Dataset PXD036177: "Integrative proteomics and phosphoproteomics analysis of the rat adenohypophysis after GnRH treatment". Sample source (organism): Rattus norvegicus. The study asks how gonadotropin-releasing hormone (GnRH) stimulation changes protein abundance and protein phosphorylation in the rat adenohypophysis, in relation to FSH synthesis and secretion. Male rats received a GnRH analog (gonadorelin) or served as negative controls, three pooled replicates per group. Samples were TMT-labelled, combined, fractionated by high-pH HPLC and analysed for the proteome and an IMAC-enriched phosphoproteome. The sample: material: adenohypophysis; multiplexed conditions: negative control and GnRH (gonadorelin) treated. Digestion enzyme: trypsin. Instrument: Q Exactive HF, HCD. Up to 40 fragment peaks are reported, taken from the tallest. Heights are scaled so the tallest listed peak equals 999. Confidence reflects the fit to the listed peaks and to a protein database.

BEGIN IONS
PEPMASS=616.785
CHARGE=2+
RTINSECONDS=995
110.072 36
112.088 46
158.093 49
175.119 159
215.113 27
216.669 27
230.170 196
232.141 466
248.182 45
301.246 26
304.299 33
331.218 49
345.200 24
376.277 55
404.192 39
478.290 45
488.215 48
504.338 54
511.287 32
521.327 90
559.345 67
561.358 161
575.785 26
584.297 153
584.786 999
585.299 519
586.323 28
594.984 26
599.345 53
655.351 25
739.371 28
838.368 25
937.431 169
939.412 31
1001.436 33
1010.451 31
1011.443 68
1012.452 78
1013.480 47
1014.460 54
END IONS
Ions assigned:
m/z 175.119: y1
m/z 232.141: y2
m/z 331.218: b1
m/z 478.290: b2
m/z 739.371: b4
m/z 1001.436: b6
m/z 158.093: y1-NH3
m/z 215.113: y2-NH3
m/z 937.431: b6-CH4SO
m/z 584.786: precursor-CH4SO++
m/z 112.088: R-NH3 immonium
m/z 230.170: tag ion
Peptide call: (tmt)-TFC(cam)TM(ox)DGR, probability 0.99
Modified residues: a TMT 6/10/11-plex tag on the N-terminus, carbamidomethylation on C3 and oxidation on M5
Molecular formula: C47[13C]4H82N13[15N]O17S2
Monoisotopic mass: 1231.5528 Da
Cleavages seen: 5 of 7
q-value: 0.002
Organism: Rattus norvegicus
Observed mass: 1231.555 Da
Residues whose order the peaks leave open: C3-T4, M5-D6